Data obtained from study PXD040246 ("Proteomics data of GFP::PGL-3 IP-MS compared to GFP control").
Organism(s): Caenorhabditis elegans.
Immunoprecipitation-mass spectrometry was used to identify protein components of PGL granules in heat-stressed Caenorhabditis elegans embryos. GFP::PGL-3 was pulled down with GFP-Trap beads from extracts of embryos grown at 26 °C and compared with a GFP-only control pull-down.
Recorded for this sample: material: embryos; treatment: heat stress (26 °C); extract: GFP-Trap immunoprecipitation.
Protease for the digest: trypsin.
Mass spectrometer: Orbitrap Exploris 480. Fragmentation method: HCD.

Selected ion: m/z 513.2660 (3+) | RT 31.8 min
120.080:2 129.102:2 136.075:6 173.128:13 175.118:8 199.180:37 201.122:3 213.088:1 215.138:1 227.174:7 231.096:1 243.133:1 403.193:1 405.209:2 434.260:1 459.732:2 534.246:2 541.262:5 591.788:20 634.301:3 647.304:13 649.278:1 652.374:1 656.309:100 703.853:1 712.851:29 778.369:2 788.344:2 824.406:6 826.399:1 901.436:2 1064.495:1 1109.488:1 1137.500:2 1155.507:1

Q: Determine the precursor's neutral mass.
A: Result 1536.776 Da; calc: (m/z − 1.00728) × 3.

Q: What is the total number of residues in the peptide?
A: Residue count: 12.

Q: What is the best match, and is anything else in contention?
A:
  LIETYIRDETER (99%)

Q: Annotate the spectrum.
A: y1 = 175.118 | y3 = 405.209 | y4 = 534.246 | y5 = 649.278 | y6++ = 403.193 | y7++ = 459.732 | y8++ = 541.262 | y9++ = 591.788 | y10++ = 656.309 | y11++ = 712.851 | b2 = 227.174 | y6-NH3 = 788.344 | y7-NH3 = 901.436 | y8-NH3 = 1064.495 | y10-H2O++ = 647.304 | a2 = 199.180 | internal ET-H2O = 213.088 | internal IE-CO = 215.138 | internal ET = 231.096 | internal IE = 243.133 | imm Y = 136.075

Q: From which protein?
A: Ribonucleoside-diphosphate reductase small chain (rnr-2, P42170), residues 171 to 182.

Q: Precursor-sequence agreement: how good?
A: Error in ppm: -1.4 (calculated m/z 513.2667).